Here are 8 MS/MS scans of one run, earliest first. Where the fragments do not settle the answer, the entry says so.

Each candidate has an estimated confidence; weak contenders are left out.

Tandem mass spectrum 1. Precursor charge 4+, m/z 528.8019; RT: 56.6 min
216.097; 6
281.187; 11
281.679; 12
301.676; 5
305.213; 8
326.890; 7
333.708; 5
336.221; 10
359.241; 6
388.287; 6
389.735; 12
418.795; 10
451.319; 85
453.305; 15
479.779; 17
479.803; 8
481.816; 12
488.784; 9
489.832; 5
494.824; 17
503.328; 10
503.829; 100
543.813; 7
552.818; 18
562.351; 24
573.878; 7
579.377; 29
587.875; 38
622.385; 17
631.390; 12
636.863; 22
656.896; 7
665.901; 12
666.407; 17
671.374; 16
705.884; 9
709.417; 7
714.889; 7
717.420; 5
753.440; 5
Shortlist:
#1 [TMTpro]-K[TMTpro]VS[Phospho]TPASSSQK[TMTpro] - likely, 80%
#2 [TMTpro]-K[TMTpro]VST[Phospho]PASSSQK[TMTpro] - long shot, 15%
The site of the modification is ambiguous.
Precursor neutral mass: 2111.178 Da
Peak assignments, assuming the first: 451.319 y1 | 579.377 y2 | 666.407 y3 | 333.708 y3(2+) | 753.440 y4 | 418.795 b2(2+) | 552.818 b4(2+) | 636.863 b6(2+) | 562.351 y2-NH3 | 281.679 y2-NH3(2+) | 453.305 b3-H3PO4(2+) | 503.829 b4-H3PO4(2+) | 543.813 b4-H2O(2+) | 587.875 b6-H3PO4(2+) | 631.390 b7-H3PO4(2+) | 671.374 b7-H2O(2+) | 714.889 b8-H2O(2+) | 216.097 int SQ | 305.213 cleaved tag

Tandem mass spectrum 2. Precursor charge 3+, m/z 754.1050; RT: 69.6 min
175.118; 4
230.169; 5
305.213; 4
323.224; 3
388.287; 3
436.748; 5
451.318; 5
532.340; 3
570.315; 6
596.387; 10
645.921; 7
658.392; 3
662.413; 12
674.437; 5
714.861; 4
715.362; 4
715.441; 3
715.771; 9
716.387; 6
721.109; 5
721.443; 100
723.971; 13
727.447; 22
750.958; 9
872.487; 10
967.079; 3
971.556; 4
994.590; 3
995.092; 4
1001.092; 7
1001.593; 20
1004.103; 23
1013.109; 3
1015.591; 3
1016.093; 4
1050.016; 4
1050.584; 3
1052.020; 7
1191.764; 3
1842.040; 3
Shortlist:
#1 [TMTpro]-RAGS[Phospho]VDVPK[TMTpro]PNK[TMTpro] - likely, 80%
Precursor neutral mass: 2259.293 Da
Peak assignments: 451.318 y1 | 662.413 y3 | 1191.764 y5 | 596.387 y5(2+) | 645.921 y6(2+) | 658.392 b4-H3PO4 | 872.487 b6-H3PO4 | 436.748 b6-H3PO4(2+) | 971.556 b7-H3PO4 | 750.958 b9-H3PO4(2+) | 721.443 parent-H3PO4(3+) | 305.213 cleaved tag

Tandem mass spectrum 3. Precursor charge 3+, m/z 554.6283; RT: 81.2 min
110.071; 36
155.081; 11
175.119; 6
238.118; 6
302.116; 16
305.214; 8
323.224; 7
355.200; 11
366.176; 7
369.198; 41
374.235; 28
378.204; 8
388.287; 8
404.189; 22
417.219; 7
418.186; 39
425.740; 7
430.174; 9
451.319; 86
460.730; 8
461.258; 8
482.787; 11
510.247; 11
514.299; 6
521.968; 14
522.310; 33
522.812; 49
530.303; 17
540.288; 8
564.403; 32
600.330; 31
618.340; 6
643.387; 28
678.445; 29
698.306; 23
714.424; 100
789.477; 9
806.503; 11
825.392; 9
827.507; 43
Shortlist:
#1 [TMTpro]-S[Phospho]PEHIAILQNR - near certain, 98%
PTMs: a TMTpro tag on the N-terminus and phosphorylation on S1
Elemental formula: C63[13C]7H118N19[15N]2O23P
Theoretical neutral mass: 1660.8623 Da
Intensity explained: 51%
Cleavages seen: 7 of 10
Precursor neutral mass: 1660.863 Da
Peak assignments: 175.119 y1 | 417.219 y3 | 530.303 y4 | 643.387 y5 | 714.424 y6 | 827.507 y7 | 482.787 y8(2+) | 698.306 b3 | 418.186 b4(2+) | 510.247 b6(2+) | 600.330 b3-H3PO4 | 369.198 b4-H3PO4(2+) | 425.740 b5-H3PO4(2+) | 461.258 b6-H3PO4(2+) | 521.968 parent-H3PO4(3+) | 110.071 immonium H | 305.214 cleaved tag

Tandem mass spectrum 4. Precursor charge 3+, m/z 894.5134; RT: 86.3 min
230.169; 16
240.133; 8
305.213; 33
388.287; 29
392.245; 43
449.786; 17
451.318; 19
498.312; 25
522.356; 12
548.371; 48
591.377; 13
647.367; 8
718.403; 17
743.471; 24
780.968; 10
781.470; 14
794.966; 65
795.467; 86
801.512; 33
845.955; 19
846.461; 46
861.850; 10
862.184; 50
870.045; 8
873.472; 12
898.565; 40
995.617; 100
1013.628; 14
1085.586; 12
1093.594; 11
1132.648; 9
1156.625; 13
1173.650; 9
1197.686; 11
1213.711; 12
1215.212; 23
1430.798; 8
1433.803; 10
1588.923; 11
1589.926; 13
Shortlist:
#1 [TMTpro]-SPTGAQPAAAK[TMTpro]PPPLS[Phospho]AK[TMTpro] - near certain, 99%
PTMs: a TMTpro tag on the N-terminus, a TMTpro tag on K11, phosphorylation on S16 and a TMTpro tag on K18
Elemental formula: C99[13C]21H201N24[15N]6O35P
Theoretical neutral mass: 2680.5135 Da
Intensity explained: 69%
Cleavages seen: 9 of 17
Precursor neutral mass: 2680.518 Da
Peak assignments: 451.318 y1 | 522.356 y2 | 1093.594 y7 | 392.245 b1 | 647.367 b4 | 718.403 b5 | 846.461 b6 | 1085.586 b9 | 1156.625 b10 | 1588.923 b11 | 794.966 b11(2+) | 591.377 y3-H3PO4 | 801.512 y5-H3PO4 | 898.565 y6-H3PO4 | 449.786 y6-H3PO4(2+) | 995.617 y7-H3PO4 | 498.312 y7-H3PO4(2+) | 861.850 parent-H3PO4(3+) | 240.133 int PAA | 743.471 int PAAAK[TMTpro] | 305.213 cleaved tag | 795.467 b11(2+) iso1 | 1589.926 b11 iso1

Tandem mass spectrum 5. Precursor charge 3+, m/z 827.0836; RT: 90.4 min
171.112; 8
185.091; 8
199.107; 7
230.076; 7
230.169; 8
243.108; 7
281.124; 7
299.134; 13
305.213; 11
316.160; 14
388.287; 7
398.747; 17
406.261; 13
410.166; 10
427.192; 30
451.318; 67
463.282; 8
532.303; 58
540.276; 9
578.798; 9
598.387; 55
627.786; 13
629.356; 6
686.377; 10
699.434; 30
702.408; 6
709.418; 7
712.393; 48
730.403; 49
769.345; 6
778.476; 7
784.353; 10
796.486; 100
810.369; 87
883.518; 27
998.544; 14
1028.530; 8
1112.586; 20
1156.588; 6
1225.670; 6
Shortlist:
#1 [TMTpro]-TGS[Phospho]PTPSNQLNDSPTFK[TMTpro] - near certain, 98%
PTMs: a TMTpro tag on the N-terminus, phosphorylation on S3 and a TMTpro tag on K17
Elemental formula: C92[13C]14H170N23[15N]4O38P
Theoretical neutral mass: 2478.2289 Da
Intensity explained: 82%
Cleavages seen: 10 of 16
Precursor neutral mass: 2478.229 Da
Peak assignments: 451.318 y1 | 598.387 y2 | 699.434 y3 | 796.486 y4 | 398.747 y4(2+) | 883.518 y5 | 998.544 y6 | 1112.586 y7 | 1225.670 y8 | 406.261 b1 | 463.282 b2 | 778.476 y4-H2O | 532.303 b3-H3PO4 | 629.356 b4-H3PO4 | 730.403 b5-H3PO4 | 810.369 b5-H2O | 1028.530 b8-H3PO4 | 1156.588 b9-H3PO4 | 171.112 int PT-CO | 185.091 int PS | 199.107 int PT | 230.076 int ND | 243.108 int NQ | 281.124 int PSN-H2O | 299.134 int PSN | 427.192 int PSNQ | 540.276 int PSNQL | 305.213 cleaved tag

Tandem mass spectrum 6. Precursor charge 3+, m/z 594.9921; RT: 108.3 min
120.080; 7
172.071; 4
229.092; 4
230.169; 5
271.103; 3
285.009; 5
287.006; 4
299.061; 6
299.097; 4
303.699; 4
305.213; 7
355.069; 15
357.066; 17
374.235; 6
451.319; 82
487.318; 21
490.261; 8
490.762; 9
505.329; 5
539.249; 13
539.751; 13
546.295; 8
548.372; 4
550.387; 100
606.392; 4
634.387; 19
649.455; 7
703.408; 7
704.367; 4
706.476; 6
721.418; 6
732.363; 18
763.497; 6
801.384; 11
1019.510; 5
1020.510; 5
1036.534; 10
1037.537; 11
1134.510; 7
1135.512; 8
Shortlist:
#1 [TMTpro]-S[Phospho]LFSSNGGVVK[TMTpro] - near certain, 98%
PTMs: a TMTpro tag on the N-terminus, phosphorylation on S1 and a TMTpro tag on K11
Elemental formula: C64[13C]14H130N15[15N]4O25P
Theoretical neutral mass: 1781.9574 Da
Intensity explained: 69%
Cleavages seen: 6 of 10
Precursor neutral mass: 1781.954 Da
Peak assignments: 451.319 y1 | 550.387 y2 | 649.455 y3 | 706.476 y4 | 763.497 y5 | 732.363 b3 | 1134.510 b8 | 487.318 b2-H3PO4 | 634.387 b3-H3PO4 | 721.418 b4-H3PO4 | 801.384 b4-H2O | 1036.534 b8-H3PO4 | 704.367 a3 | 172.071 int NG | 229.092 int NGG | 120.080 immonium F | 305.213 cleaved tag | 1037.537 b8-H3PO4 iso1 | 1135.512 b8 iso1

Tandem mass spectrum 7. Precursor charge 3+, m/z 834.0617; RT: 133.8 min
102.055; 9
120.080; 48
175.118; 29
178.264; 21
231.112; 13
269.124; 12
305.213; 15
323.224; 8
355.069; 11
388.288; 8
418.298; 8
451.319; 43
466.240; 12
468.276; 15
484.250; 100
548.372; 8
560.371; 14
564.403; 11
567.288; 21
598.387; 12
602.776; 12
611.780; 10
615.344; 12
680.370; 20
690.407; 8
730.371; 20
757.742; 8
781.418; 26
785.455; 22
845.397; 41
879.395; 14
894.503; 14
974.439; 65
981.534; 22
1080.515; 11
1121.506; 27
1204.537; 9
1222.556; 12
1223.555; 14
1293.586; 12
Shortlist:
#1 [TMTpro]-YFDDEFTAQSITIT[Phospho]PPDR - near certain, 99%
PTMs: a TMTpro tag on the N-terminus and phosphorylation on T14
Elemental formula: C103[13C]7H164N23[15N]2O39P
Theoretical neutral mass: 2499.1531 Da
Intensity explained: 70%
Cleavages seen: 11 of 17
Precursor neutral mass: 2499.163 Da
Peak assignments: 175.118 y1 | 484.250 y4 | 879.395 y7 | 468.276 b1 | 615.344 b2 | 730.371 b3 | 845.397 b4 | 974.439 b5 | 1121.506 b6 | 1222.556 b7 | 1293.586 b8 | 466.240 y4-H2O | 567.288 y5-H3PO4 | 680.370 y6-H3PO4 | 781.418 y7-H3PO4 | 894.503 y8-H3PO4 | 981.534 y9-H3PO4 | 1204.537 b7-H2O | 102.055 immonium E | 120.080 immonium F | 305.213 cleaved tag | 1223.555 b7 iso1

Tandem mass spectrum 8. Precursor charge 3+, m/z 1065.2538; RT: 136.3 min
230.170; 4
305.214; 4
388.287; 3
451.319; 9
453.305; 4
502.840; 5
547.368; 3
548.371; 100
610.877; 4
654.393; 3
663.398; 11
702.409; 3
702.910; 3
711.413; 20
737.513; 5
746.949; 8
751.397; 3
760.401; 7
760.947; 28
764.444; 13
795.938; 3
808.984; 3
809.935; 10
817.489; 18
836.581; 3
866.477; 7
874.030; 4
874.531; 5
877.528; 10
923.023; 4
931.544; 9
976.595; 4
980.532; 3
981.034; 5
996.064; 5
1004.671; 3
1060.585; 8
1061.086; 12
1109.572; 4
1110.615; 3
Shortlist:
#1 [TMTpro]-K[TMTpro]VS[Phospho]VSESNVLLDEEVLTDPK[TMTpro] - near certain, 98%
PTMs: a TMTpro tag on the N-terminus, a TMTpro tag on K1, phosphorylation on S3 and a TMTpro tag on K20
Elemental formula: C119[13C]21H237N26[15N]6O48P
Theoretical neutral mass: 3192.7352 Da
Intensity explained: 91%
Cleavages seen: 13 of 19
Precursor neutral mass: 3192.740 Da
Peak assignments: 451.319 y1 | 548.371 y2 | 663.398 y3 | 764.444 y4 | 877.528 y5 | 976.595 y6 | 737.513 b1 | 836.581 b2 | 760.401 b8(2+) | 809.935 b9(2+) | 866.477 b10(2+) | 923.023 b11(2+) | 980.532 b12(2+) | 1109.572 b14(2+) | 453.305 b3-H3PO4(2+) | 1004.671 b4-H3PO4 | 502.840 b4-H3PO4(2+) | 610.877 b6-H3PO4(2+) | 654.393 b7-H3PO4(2+) | 711.413 b8-H3PO4(2+) | 751.397 b8-H2O(2+) | 760.947 b9-H3PO4(2+) | 817.489 b10-H3PO4(2+) | 874.030 b11-H3PO4(2+) | 931.544 b12-H3PO4(2+) | 996.064 b13-H3PO4(2+) | 1060.585 b14-H3PO4(2+) | 305.214 cleaved tag | 874.531 b11-H3PO4(2+) iso1 | 981.034 b12(2+) iso1 | 1061.086 b14-H3PO4(2+) iso1

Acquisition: Sample conditions: fraction: 1. The digestion used trypsin. The experiment used HCD for fragmentation.